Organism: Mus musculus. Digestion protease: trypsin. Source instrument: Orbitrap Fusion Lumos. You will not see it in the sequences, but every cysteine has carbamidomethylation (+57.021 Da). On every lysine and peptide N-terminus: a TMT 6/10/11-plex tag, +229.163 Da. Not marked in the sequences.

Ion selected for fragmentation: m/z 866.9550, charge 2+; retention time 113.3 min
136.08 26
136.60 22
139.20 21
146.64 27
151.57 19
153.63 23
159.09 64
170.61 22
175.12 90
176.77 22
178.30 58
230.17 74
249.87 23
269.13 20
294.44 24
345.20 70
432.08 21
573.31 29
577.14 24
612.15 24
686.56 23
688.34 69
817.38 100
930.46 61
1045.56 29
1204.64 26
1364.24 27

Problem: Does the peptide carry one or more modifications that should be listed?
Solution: No, nothing to report.

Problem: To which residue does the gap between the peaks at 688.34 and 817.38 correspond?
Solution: The gap amounts to 129.04; the matching residue is glutamate (E) at residue mass 129.04.

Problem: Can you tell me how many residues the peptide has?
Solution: It contains 12 residues.

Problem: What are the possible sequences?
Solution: DVEDEILWVTER
Probability correct: 99%
Next best: none close

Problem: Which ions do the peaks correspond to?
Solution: 159.09 [W immonium], 175.12 [y1], 230.17 [whole tag], 345.20 [b1], 573.31 [b3], 688.34 [b4], 817.38 [b5], 930.46 [b6], 1045.56 [y8]

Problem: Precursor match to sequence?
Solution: The calculated m/z comes out at 866.9514, for an error of +4.2 ppm.

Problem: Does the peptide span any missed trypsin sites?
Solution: The peptide contains none.

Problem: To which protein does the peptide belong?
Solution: Spectrin beta chain (Sptbn2, Q68FG2), residues 1496 to 1507.